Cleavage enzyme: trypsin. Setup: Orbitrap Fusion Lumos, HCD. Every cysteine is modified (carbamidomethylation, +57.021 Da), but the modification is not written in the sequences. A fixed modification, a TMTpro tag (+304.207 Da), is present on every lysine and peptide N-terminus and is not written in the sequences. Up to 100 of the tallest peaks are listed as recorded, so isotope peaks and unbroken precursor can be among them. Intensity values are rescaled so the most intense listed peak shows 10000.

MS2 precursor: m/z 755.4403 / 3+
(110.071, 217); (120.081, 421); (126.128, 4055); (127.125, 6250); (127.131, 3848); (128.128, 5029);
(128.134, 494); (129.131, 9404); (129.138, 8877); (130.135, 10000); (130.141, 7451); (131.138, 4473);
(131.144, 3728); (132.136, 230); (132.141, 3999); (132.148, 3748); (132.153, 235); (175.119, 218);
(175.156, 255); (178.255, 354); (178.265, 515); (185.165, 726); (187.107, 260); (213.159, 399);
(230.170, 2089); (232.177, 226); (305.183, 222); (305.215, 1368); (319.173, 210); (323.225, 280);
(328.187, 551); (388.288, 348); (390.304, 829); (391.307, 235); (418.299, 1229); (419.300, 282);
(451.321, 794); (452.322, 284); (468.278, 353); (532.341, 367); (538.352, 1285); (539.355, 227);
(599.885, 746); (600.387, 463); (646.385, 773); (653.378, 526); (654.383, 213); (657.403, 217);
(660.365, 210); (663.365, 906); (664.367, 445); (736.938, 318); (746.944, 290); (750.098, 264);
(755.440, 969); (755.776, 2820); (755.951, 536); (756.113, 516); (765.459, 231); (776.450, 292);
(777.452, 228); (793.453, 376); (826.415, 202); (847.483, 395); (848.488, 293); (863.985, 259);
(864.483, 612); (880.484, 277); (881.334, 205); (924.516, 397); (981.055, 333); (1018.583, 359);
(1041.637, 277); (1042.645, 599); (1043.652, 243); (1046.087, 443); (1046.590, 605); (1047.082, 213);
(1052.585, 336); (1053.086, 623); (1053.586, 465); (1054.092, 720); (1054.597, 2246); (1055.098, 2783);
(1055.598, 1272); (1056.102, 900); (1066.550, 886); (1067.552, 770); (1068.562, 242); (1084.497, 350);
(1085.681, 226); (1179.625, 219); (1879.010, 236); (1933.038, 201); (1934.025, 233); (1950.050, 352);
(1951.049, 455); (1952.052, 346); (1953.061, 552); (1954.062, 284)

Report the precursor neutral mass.
It comes to 2263.299 Da, via (m/z − 1.00728) × 3.

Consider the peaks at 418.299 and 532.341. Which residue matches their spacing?
With a residue mass of 114.043, asparagine (N) matches the gap of 114.042.

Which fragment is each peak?
120.08 imm(F), 126.13 tag reporter, 127.13 tag reporter, 127.13 tag reporter, 128.13 tag reporter, 128.13 tag reporter, 129.13 tag reporter, 129.14 tag reporter, 130.14 tag reporter, 130.14 tag reporter, 131.14 tag reporter, 131.14 tag reporter, 132.14 tag reporter, 132.14 tag reporter, 132.15 tag reporter, 132.15 tag reporter, 305.22 intact tag, 390.30 a(1), 391.31 a(1) 13C, 418.30 b(1), 419.30 b(1) 13C, 451.32 y(1), 452.32 y(1) 13C, 532.34 b(2), 538.35 y(2), 539.36 y(2) 13C, 599.89 y(5)²⁺, 600.39 y(5)²⁺ 13C, 646.39 b(3), 653.38 y(3), 654.38 y(3) 13C, 657.40 y(6)²⁺, 755.44 parent³⁺, 765.46 a(4), 776.45 internal DIKD, 777.45 internal DIKD 13C, 793.45 b(4), 863.99 b(10)²⁺, 880.48 b(5), 1066.55 b(7), 1067.55 b(7) 13C, 1068.56 b(7) 13C2, 1085.68 y(4), 1179.63 b(8)

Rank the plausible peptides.
1) INNFSADIKDSK | confident

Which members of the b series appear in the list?
b1, b2, b3, b4, b5, b7, b8 and b10.

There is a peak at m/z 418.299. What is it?
The peak at m/z 418.299 is assigned to b(1), which represents the first residue (I), charge 1+.

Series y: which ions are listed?
y1, y2, y3, y4, y5 and y6.